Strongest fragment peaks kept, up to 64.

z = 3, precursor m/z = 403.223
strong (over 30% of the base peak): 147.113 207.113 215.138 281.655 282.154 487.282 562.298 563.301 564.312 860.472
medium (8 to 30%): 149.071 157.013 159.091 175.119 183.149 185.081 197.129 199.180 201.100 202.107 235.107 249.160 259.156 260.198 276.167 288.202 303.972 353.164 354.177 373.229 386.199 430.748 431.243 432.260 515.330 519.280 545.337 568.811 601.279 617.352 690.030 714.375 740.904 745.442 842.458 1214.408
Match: AYIDKVEELK
Estimated confidence: confident, 99%
Elemental formula: C55H90N12O18
Share of listed intensity explained: 35%
Source protein: Acyl-CoA-binding protein (DBI, P07107)
Position in protein: 73-82
Order taken from the database: V6-E8
Assignments:
147.113: y(1)
207.113: a(2)
235.107: b(2)
260.198: y(2)
373.229: y(6)++
430.748: y(7)++
487.282: y(8)++
568.811: y(9)++
617.352: y(5)
745.442: y(6)
842.458: y(7)-H2O
860.472: y(7)

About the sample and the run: Sample: Bos taurus. Recorded for this sample: material: hypothalamic arcuate nucleus. Protease for the digest: trypsin. Instrument: Q Exactive HF; fragmentation: HCD.